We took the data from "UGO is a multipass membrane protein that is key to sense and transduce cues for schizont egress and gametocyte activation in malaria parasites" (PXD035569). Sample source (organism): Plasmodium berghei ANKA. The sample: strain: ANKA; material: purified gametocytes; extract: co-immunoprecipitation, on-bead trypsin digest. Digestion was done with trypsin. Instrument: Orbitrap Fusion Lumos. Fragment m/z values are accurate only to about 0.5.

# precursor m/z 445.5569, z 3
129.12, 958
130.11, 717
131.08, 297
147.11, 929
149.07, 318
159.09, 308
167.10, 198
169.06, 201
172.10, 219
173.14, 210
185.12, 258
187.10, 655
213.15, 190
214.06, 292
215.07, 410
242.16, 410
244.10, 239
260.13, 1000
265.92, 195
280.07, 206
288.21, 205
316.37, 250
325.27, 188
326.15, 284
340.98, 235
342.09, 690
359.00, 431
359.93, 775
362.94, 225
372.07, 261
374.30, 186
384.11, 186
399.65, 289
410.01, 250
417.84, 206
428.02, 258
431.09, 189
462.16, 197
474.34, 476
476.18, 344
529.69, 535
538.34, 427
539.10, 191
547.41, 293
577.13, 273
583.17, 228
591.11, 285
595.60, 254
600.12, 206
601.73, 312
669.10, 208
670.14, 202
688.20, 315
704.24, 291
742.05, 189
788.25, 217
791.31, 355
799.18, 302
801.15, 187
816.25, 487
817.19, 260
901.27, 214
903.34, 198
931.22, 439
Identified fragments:
260.13 → y2 or b2
129.12 → y1-H2O
147.11 → y1
474.34 → y8^2+
538.34 → y9^2+ or b9^2+
476.18 → y4
704.24 → y6
591.11 → y5
316.37 → b5^2+
431.09 → y7^2+
Top candidate: [Carbamidomethyl]-SDQSRLDSELK
How sure: 50%
Could also be: SD[Carbamidomethyl]QSRLDSELK (20%)